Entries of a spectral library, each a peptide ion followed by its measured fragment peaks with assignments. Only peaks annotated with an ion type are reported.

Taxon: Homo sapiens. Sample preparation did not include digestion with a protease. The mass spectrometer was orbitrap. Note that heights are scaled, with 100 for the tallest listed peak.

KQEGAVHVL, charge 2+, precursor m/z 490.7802
852.45|2[y8] 835.43|5[y8-NH3] 750.38|100[b7] 733.36|18[b7-NH3] 724.40|7[y7] 613.33|48[b6] 596.30|10[b6-NH3] 482.27|6[prec-NH3++] 425.23|6[b8++] 386.20|3[b3]
368.23|13[y3] 257.16|3[b2] 240.13|7[b2-NH3] 239.15|5[b2-H2O] 237.13|10[internal VH] 231.17|7[y2] 209.14|4[internal VH-CO] 132.10|4[y1] 110.07|67[immonium H] 102.05|4[immonium E]
101.11|5[a1] 86.10|29[immonium L/I] 84.08|49[immonium K-NH3] 84.04|8[immonium E-H2O] 72.08|35[immonium V]
Certainty: near certain

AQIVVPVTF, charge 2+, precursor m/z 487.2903
511.32|30[b5] 463.25|26[y4] 445.24|24[y4-H2O] 412.26|61[b4] 384.26|7[a4] 313.19|54[b3] 298.18|35[internal PVT] 280.16|5[internal PVT-H2O] 267.13|84[y2] 213.16|9[internal IV]
201.13|5[internal VT] 200.10|76[b2] 199.14|7[internal VV] 197.13|34[internal VP] 183.08|20[b2-NH3] 169.13|32[internal VP-CO] 166.09|100[y1] 120.08|77[immonium F] 101.07|10[immonium Q] 86.10|63[immonium L/I]
84.04|7[immonium Q-NH3] 74.06|57[immonium T] 72.08|37[immonium V] 70.06|51[immonium P]
Certainty: near certain